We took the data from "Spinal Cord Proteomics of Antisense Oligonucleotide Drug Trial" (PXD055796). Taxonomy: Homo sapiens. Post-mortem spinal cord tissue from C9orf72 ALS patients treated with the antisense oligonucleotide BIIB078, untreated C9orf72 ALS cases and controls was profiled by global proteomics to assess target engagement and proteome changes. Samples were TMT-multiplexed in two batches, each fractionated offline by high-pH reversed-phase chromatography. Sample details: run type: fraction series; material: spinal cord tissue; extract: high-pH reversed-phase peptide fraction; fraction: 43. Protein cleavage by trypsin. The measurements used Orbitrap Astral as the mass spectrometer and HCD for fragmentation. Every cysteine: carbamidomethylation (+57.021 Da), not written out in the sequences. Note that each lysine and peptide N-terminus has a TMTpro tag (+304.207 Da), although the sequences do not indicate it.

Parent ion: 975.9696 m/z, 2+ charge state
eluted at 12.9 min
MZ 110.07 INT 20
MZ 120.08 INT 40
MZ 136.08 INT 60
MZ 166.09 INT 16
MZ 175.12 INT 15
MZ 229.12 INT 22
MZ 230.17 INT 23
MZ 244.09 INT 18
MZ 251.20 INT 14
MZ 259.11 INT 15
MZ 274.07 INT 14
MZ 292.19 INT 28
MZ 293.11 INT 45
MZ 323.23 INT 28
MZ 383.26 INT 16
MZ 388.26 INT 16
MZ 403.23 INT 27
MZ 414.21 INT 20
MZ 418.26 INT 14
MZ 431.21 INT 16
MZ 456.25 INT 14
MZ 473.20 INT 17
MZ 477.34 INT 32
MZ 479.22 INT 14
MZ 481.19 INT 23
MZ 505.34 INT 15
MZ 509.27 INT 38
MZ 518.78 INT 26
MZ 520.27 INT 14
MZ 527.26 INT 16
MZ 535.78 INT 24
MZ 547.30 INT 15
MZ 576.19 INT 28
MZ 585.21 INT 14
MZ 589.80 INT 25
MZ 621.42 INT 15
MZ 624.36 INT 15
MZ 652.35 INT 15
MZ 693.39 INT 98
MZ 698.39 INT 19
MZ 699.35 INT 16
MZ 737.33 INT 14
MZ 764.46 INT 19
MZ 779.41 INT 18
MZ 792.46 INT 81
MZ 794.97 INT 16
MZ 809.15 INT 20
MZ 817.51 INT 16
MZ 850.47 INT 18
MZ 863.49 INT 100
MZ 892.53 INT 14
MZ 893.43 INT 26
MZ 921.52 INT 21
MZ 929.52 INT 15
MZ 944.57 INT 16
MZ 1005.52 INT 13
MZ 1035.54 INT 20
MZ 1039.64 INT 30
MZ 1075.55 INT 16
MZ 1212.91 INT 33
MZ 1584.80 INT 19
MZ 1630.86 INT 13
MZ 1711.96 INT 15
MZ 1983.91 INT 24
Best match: TVGMVAGDEETYEVF
Assignment confidence: 0.80
Measured neutral mass: 1949.925 Da
Peaks accounted for:
  166.09 y1
  693.39 b4
  792.46 b5
  863.49 b6
  1035.54 b8
  477.34 a2
  764.46 a5
  244.09 internal AGD
  120.08 Imm-F
  136.08 Imm-Y